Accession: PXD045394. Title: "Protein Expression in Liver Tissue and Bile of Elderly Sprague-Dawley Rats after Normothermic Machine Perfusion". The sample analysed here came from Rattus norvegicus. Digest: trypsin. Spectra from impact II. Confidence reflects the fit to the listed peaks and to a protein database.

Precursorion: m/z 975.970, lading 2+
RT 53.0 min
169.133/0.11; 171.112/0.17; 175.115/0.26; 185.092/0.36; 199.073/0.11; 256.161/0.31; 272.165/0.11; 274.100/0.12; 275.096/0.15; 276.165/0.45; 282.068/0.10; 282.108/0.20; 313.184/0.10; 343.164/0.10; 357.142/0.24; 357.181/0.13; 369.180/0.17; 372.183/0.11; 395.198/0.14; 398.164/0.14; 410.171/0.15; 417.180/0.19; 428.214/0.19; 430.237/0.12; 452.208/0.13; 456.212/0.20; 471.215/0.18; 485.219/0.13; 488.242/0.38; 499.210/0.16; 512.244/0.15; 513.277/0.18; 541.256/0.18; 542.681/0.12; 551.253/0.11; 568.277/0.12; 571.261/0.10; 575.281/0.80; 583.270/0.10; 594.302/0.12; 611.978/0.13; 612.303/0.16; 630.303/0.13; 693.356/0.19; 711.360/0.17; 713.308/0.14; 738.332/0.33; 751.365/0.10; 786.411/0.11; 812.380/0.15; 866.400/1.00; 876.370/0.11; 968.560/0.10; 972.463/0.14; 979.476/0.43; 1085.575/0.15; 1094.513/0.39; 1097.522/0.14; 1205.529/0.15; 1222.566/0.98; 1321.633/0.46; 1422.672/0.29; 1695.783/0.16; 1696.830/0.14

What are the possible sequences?
AAIGDTTVQDIQYSPDTR [99%]

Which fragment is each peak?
[(171.112, "internal-IG"), (185.092, "internal-SP"), (256.161, "b3"), (274.100, "internal-GDT"), (276.165, "y2"), (313.184, "b4"), (428.214, "b5"), (471.215, "y4-NH3"), (488.242, "y4"), (575.281, "y5"), (612.303, "b7-H2O"), (630.303, "b7"), (711.360, "b8-H2O"), (738.332, "y6"), (866.400, "y7"), (972.463, "b10"), (979.476, "y8"), (1094.513, "y9"), (1205.529, "y10-NH3"), (1222.566, "y10"), (1321.633, "y11"), (1422.672, "y12"), (1695.783, "y15")]

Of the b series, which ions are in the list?
b3, b4, b5, b7 and b10.

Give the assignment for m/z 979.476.
The identity of the m/z 979.476 peak is y8: the last 8 residues (IQYSPDTR), charge 1+.

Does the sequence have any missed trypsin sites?
No missed cleavages.